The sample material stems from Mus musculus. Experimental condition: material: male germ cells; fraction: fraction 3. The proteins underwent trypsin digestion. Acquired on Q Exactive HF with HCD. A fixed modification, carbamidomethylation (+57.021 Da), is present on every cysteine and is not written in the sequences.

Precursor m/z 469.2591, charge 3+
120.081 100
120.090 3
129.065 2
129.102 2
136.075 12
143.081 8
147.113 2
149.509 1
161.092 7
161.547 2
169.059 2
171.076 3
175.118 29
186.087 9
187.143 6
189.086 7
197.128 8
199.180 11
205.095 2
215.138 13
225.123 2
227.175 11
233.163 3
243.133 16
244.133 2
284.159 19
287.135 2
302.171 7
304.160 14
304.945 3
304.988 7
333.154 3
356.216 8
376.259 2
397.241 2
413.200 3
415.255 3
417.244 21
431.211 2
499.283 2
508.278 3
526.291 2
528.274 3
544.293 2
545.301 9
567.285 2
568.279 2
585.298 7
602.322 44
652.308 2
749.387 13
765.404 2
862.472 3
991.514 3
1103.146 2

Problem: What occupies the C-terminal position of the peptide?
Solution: That is arginine (R).

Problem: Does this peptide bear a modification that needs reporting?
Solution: Modifications to report: none.

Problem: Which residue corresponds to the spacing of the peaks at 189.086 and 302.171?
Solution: Gap of 113.085 observed, consistent with residue mass 113.084 for leucine or isoleucine (L/I).

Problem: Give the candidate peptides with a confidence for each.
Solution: STLLELFGQIER (high)

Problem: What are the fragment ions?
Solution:
- immonium F, 120.081
- a(2), 161.092
- b(2)-H2O, 171.076
- y(1), 175.118
- GQ internal, 186.087
- TL-CO internal, 187.143
- b(2), 189.086
- TL-H2O internal, 197.128
- LL-CO internal, 199.180
- FG internal, 205.095
- TL internal, 215.138
- LE-H2O internal, 225.123
- LL internal, 227.175
- LE internal, 243.133
- b(3)-H2O, 284.159
- y(2)-NH3, 287.135
- b(3), 302.171
- y(2), 304.160
- FGQ internal, 333.154
- LLE internal, 356.216
- b(4)-H2O, 397.241
- b(4), 415.255
- y(3), 417.244
- y(4)-NH3, 528.274
- b(5), 544.293
- y(4), 545.301
- y(5)-NH3, 585.298
- y(5), 602.322
- y(6), 749.387
- y(7), 862.472
- y(8), 991.514

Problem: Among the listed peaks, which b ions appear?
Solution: b2, b3, b4 and b5.

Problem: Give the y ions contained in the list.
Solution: y1, y2, y3, y4, y5, y6, y7 and y8.

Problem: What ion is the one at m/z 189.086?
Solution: The identity of the m/z 189.086 peak is b(2): the first 2 residues (ST), charge 1+.

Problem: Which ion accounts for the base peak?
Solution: The signal at m/z 120.081 is annotated immonium F: the immonium ion of phenylalanine.